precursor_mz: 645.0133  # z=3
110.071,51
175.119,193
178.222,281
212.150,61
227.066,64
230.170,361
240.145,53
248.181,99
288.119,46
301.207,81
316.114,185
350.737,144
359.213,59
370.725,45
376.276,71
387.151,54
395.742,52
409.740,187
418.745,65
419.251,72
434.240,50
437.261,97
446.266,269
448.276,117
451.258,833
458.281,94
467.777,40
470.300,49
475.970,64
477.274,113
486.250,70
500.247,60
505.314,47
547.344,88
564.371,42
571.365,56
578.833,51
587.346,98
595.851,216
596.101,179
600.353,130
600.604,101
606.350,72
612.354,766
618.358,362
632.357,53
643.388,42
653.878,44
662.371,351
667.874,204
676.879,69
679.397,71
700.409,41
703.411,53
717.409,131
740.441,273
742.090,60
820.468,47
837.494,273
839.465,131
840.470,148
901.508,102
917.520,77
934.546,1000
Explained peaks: 175.119 -> y_1, 643.388 -> y_6, 740.441 -> y_7, 370.725 -> y_7^2, 837.494 -> y_8, 419.251 -> y_8^2, 934.546 -> y_9, 467.777 -> y_9^2, 301.207 -> b_1, 448.276 -> b_2, 547.344 -> b_3, 662.371 -> b_4, 409.740 -> b_5^2, 500.247 -> b_6^2, 820.468 -> y_8-NH3, 917.520 -> y_9-NH3, 587.346 -> y_11-H3PO4^2, 901.508 -> b_6-H3PO4, 451.258 -> b_6-H3PO4^2, 632.357 -> b_10-H3PO4^2, 667.874 -> b_11-H3PO4^2, 717.409 -> b_12-H3PO4^2, 612.354 -> p-H3PO4^3, 434.240 -> int. PPPAA, 230.170 -> cleaved tag
Peptide: [TMT6plex]-AFVDRT[Phospho]PPPAAVVQR 0.99
Modifications: a TMT 6/10/11-plex tag on the N-terminus and phosphorylation on T6; Formula: C81[13C]4H139N23[15N]O25P; Explained intensity: 59%; Taxon: Mus musculus; Neutral mass: 1932.018 Da; Order not fixed by the main ion series: A10-Q14

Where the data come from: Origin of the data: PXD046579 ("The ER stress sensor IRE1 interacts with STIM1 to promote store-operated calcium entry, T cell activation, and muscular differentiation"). Sample source (organism): Mus musculus. Phosphoproteomic comparison of IRE1 knockout mouse embryonic fibroblasts with knockout cells re-expressing HA-tagged IRE1, grown in 25 mM glucose medium. Biological replicates of both genotypes were TMT-labelled, pooled and analysed in a single multiplexed run after phosphopeptide enrichment. Sample conditions: strain: mouse embryonic fibroblasts; material: cells; medium: 25 mM glucose medium; extract: Fe-NTA phosphopeptide enrichment; mixed genotypes: IRE1 knockout and IRE1 knockout with IRE1-HA re-expression. The digest was prepared with trypsin. Fragmentation by HCD; spectra measured on Orbitrap Fusion Lumos.